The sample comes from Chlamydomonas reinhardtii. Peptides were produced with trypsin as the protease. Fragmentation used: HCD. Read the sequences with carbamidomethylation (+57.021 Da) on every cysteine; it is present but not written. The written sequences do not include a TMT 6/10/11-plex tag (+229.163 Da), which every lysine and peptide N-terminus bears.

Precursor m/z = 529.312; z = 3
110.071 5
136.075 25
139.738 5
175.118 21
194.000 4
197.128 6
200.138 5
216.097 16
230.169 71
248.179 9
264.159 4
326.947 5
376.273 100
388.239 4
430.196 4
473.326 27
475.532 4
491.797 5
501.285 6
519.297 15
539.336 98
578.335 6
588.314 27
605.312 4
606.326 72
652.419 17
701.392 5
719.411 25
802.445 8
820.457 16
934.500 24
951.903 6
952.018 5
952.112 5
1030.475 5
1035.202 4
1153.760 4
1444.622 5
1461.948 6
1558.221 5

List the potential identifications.
TTSSLTNIYK, 99%

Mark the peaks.
y1 (376.273), y2 (539.336), y3 (652.419), b3 (519.297), b4 (606.326), b5 (719.411), b6 (820.457), b7 (934.500), b3-H2O (501.285), b4-H2O (588.314), b5-H2O (701.392), b6-H2O (802.445), a4 (578.335), internal TN (216.097), immonium Y (136.075), tag ion (230.169)

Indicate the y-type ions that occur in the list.
y1, y2 and y3.

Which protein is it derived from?
EF-hand domain-containing protein (CHLRE_10g466650v5, A8I1S7), residues 142 to 151.